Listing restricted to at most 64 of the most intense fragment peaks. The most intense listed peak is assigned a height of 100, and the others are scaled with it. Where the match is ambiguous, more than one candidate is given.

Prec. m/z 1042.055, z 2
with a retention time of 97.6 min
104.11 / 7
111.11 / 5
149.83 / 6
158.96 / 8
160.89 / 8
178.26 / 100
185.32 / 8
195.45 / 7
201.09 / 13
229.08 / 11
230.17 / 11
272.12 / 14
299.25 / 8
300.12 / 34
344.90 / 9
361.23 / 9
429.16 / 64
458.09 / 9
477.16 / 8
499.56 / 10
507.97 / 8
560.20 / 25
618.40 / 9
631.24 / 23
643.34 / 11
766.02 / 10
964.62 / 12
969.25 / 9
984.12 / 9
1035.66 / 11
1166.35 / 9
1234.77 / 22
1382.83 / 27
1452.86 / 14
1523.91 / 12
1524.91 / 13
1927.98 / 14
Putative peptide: [Acetyl]-ADAEMAAFGAAAPFLRK[TMTpro] [high, 99%]
Monoisotopic mass: 2082.0893 Da; Intensity explained: 46%; Bond coverage: 8 of 16; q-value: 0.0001; Protein's organism: Mus musculus; Stretches of unproven order: A1-D2, A7-F8, G9-A11, P13-K17
Fragment matches: 429.16 (b4) | 300.12 (b3) | 560.20 (b5) | 631.24 (b6) | 1234.77 (y9) | 272.12 (a3) | 1452.86 (y11) | 201.09 (a2) | 1524.91 (y12 isotope) | 1523.91 (y12) | 964.62 (y5) | 1035.66 (y6) | 229.08 (b2)

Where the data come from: In terms of species, the sample is from Mus musculus. Experimental condition: material: heart. Proteins were cut into peptides with trypsin. Instrument and fragmentation method: Orbitrap Fusion Lumos, HCD.